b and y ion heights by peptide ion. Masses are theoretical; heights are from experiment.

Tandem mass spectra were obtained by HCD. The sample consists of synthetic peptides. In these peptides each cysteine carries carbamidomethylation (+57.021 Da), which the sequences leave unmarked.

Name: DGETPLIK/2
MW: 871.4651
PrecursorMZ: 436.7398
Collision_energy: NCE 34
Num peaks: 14
147.113 65 y1
173.056 42 b2
235.670 17 y4^2
260.197 61 y2
286.194 3 y5^2
302.098 15 b3
373.281 17 y3
403.146 7 b4
470.334 100 y4
500.199 3 b5
571.381 56 y5
613.283 3 b6
700.424 18 y6
757.445 38 y7

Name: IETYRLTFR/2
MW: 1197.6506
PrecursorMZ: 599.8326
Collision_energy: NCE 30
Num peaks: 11
175.119 45 y1
243.134 35 b2
322.187 5 y2
344.182 3 b3
346.714 3 y5^2
423.235 5 y3
478.769 100 y7^2
536.319 13 y4
543.291 3 y8^2
877.478 9 b7
1024.546 29 b8

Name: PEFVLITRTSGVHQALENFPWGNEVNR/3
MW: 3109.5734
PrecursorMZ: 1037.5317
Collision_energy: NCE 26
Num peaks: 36
175.119 14 y1
227.103 12 b2
289.162 5 y2
374.171 10 b3
388.230 7 y3
473.239 11 b4
486.238 9 y8^2
517.273 5 y4
586.324 13 b5
631.316 5 y5
688.337 14 y6
699.408 4 b6
719.396 17 b13^2
783.425 35 b14^2
818.944 51 b15^2
837.405 4 y14^2
874.417 13 y7
875.486 27 b16^2
905.935 10 y15^2
940.007 31 b17^2
971.469 100 y8
997.029 33 b18^2
1070.563 41 b19^2
1118.538 15 y9
1144.636 4 b10
1156.070 4 y20^2
1206.594 5 y21^2
1232.581 24 y10
1300.726 24 b12
1319.678 9 y23^2
1361.623 22 y11
1369.212 4 y24^2
1437.785 9 b13
1474.707 12 y12
1545.745 12 y13
1673.803 6 y14

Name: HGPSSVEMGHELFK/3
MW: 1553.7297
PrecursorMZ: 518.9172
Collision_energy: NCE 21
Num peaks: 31
147.113 32 y1
195.088 42 b2
283.140 11 b6^2
294.181 20 y2
337.187 18 y5^2
347.661 25 b7^2
365.698 21 y6^2
379.172 4 b4
407.265 11 y3
413.182 9 b8^2
431.218 80 y7^2
441.692 11 b9^2
466.204 45 b5
495.739 42 y8^2
510.222 79 b10^2
536.308 16 y4
545.273 9 y9^2
565.273 50 b6
574.743 45 b11^2
588.790 5 y10^2
631.285 75 b12^2
673.367 19 y5
680.832 91 y12^2
694.315 95 b7
704.819 91 b13^2
709.343 100 y13^2
730.388 68 y6
825.356 7 b8
861.429 44 y7
882.377 7 b9
990.471 25 y8

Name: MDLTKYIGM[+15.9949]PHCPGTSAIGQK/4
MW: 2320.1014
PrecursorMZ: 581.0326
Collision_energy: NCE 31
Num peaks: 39
147.113 51 y1
223.142 15 y4^2
247.075 77 b2
258.661 3 y5^2
275.171 10 y2
302.177 6 y6^2
332.193 100 y3
360.159 12 b3
429.738 21 y9^2
445.277 78 y4
461.206 5 b4
488.554 4 b12^3
509.753 4 y10^2
516.314 46 y5
578.276 11 y16^3
578.282 11 y11^2
589.301 4 b5
603.346 63 y6
620.975 13 y17^3
626.809 40 y12^2
652.312 13 b11^2
654.657 10 y18^3
692.352 31 y19^3
700.326 4 y13^2
704.394 24 y7
725.673 16 b20^3
728.837 35 y14^2
730.694 55 y20^3
732.328 23 b12^2
752.365 22 b6
761.415 15 y8
785.379 27 y15^2
809.365 13 b14^2
858.468 85 y9
866.911 48 y16^2
903.405 5 b16^2
930.958 14 y17^2
1018.499 18 y10
1252.610 6 y12

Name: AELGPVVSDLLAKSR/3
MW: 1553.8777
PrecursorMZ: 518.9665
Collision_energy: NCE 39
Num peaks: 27
175.119 12 y1
195.627 1 y3^2
201.087 100 b2
231.145 2 y4^2
262.151 13 y2
287.687 3 y5^2
314.171 4 b3
344.229 7 y6^2
371.193 2 b4
390.246 15 y3
401.743 3 y7^2
445.259 18 y8^2
461.283 39 y4
494.793 27 y9^2
544.327 8 y10^2
567.314 1 b6
574.367 25 y5
592.854 12 y11^2
621.364 12 y12^2
677.906 1 y13^2
687.451 27 y6
802.478 18 y7
889.510 74 y8
988.579 55 y9
1087.647 12 y10
1184.700 1 y11
1241.721 1 y12

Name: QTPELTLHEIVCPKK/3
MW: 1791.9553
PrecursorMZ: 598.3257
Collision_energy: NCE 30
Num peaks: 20
147.113 10 y1
230.114 16 b2
275.208 2 y2
372.261 12 y3
505.776 13 y8^2
532.291 8 y4
562.318 6 y9^2
612.842 14 y10^2
631.360 8 y5
669.384 26 y11^2
711.358 1 b12^2
733.905 16 y12^2
744.444 10 y6
782.432 100 y13^2
783.425 12 b7
832.956 5 y14^2
873.486 15 y7
1010.545 11 y8
1123.629 1 y9
1224.677 2 y10

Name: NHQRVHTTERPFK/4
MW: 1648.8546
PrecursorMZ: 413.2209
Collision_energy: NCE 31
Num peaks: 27
147.113 40 y1
252.109 67 b2
268.638 17 b4^2
274.171 10 y4^2
294.181 7 y2
318.172 6 b5^2
339.182 7 y8^3
386.702 17 b6^2
389.216 22 y6^2
391.234 17 y3
420.550 6 b10^3
424.239 19 y10^3
437.226 9 b7^2
439.740 42 y7^2
452.901 13 b11^3
466.925 100 y11^3
501.924 32 b12^3
508.270 47 y8^2
512.611 43 y12^3
536.269 9 b4
547.335 9 y4
552.271 5 b9^2
635.337 16 b5
676.378 21 y5
699.884 15 y11^2
777.425 39 y6
878.473 21 y7

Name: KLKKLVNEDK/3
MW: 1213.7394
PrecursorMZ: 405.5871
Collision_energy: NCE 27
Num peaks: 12
147.113 34 y1
242.186 13 b2
262.140 39 y2
391.182 12 y3
477.311 19 b8^2
487.287 44 y8^2
505.225 52 y4
534.824 27 b9^2
543.830 100 y9^2
604.294 43 y5
717.378 23 y6
845.473 28 y7

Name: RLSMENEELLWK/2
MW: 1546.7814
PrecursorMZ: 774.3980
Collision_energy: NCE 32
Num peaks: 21
147.113 36 y1
270.192 2 b2
333.192 91 y2
357.224 2 b3
430.700 8 b7^2
446.276 17 y3
488.265 3 b4
495.221 13 b8^2
551.763 6 b9^2
559.360 8 y4
608.306 2 b10^2
617.308 11 b5
688.403 3 y5
701.345 11 b11^2
731.350 8 b6
860.393 20 b7
931.488 2 y7
989.436 76 b8
1102.520 64 b9
1215.604 100 b10
1401.683 18 b11

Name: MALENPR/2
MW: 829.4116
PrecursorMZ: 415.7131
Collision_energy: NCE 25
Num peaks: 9
175.119 17 y1
203.085 41 b2
272.172 11 y2
314.674 9 y5^2
316.169 3 b3
386.215 20 y3
515.257 44 y4
628.341 100 y5
699.378 77 y6

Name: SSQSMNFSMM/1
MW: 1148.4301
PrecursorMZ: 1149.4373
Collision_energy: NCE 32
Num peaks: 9
150.058 16 y1
175.071 9 b2
281.099 21 y2
303.130 61 b3
390.162 100 b4
521.202 24 b5
635.245 38 b6
782.314 63 b7
869.346 21 b8

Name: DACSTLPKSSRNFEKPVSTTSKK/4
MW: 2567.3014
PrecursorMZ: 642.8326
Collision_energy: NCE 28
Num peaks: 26
147.113 17 y1
187.071 27 b2
275.208 3 y2
347.102 21 b3
362.240 2 y3
424.248 21 y8^2
463.287 3 y4
488.295 3 y9^2
564.335 5 y5
606.965 4 b16^3
626.351 5 y11^2
639.988 9 b17^3
641.022 58 y17^3
651.367 20 y6
678.716 17 y18^3
712.399 25 y19^3
741.409 100 y20^3
750.436 4 y7
794.753 85 y21^3
797.370 3 b14^2
808.073 8 b22^3
818.432 4 y22^3
847.488 15 y8
861.417 14 b15^2
912.502 4 y16^2
961.029 21 y17^2

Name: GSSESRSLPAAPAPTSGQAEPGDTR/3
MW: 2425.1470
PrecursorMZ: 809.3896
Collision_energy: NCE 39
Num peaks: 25
145.061 3 b2
175.119 22 y1
276.167 100 y2
451.222 3 b9^2
486.741 3 b10^2
522.259 4 b11^2
545.268 60 y5
604.269 3 b6
608.284 7 y12^2
674.310 7 y6
691.301 6 b7
745.348 18 y7
777.381 3 b17^2
804.385 19 b8
873.406 6 y8
930.428 18 y9
972.474 17 b10
1017.460 19 y10
1018.488 6 b22^2
1043.512 31 b11
1118.507 9 y11
1211.601 12 b13
1215.560 22 y12
1286.597 4 y13
1383.650 6 y14